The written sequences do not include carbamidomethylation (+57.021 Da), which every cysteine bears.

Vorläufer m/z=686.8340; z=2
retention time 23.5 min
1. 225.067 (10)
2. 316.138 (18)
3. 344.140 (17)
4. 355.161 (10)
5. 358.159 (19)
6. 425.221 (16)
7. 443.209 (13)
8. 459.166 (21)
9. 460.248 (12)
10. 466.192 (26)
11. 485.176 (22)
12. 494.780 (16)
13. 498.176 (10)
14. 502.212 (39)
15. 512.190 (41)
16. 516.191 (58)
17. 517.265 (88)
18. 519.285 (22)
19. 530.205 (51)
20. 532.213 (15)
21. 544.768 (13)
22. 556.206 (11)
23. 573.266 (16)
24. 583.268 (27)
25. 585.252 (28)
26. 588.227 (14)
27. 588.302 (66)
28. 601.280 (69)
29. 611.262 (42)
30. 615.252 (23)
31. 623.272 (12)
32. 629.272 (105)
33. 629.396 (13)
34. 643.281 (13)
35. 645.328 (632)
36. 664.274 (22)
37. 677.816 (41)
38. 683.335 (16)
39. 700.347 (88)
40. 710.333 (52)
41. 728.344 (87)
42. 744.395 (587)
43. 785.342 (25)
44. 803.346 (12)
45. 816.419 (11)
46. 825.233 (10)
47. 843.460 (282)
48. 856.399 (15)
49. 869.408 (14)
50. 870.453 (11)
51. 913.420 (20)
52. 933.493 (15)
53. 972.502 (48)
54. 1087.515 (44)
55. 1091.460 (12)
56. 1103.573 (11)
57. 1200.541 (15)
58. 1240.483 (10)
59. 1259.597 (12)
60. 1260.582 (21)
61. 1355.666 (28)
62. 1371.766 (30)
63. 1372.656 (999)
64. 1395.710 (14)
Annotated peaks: 344.140: int(DEV); 443.209: int(DEVV); 459.166: int(DDEV); 460.248: y4; 502.212: a5; 512.190: b5-H2O; 517.265: y5; 530.205: b5; 588.302: y6; 601.280: a6; 611.262: b6-H2O; 629.272: b6; 645.328: y7; 700.347: a7; 710.333: b7-H2O; 728.344: b7; 744.395: y8; 843.460: y9; 856.399: b9; 913.420: b10; 972.502: y10; 1372.656: p
Call: LGDDEVVGAGGLDR (0.99)
Mass error: -7.0 ppm
Cleavages seen: 7 of 13
Source protein: DUF2461 domain-containing protein (PDIGIT_LOCUS12437, A0A9W4UPW2)
Protein positions: 336-349
Species: Periconia digitata
Order not shown by the fragments: L1-D4, G11-R14

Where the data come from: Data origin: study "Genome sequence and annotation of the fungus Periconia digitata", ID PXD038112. The biological material was derived from Periconia digitata. Cleaved with trypsin. Data were collected on timsTOF Pro.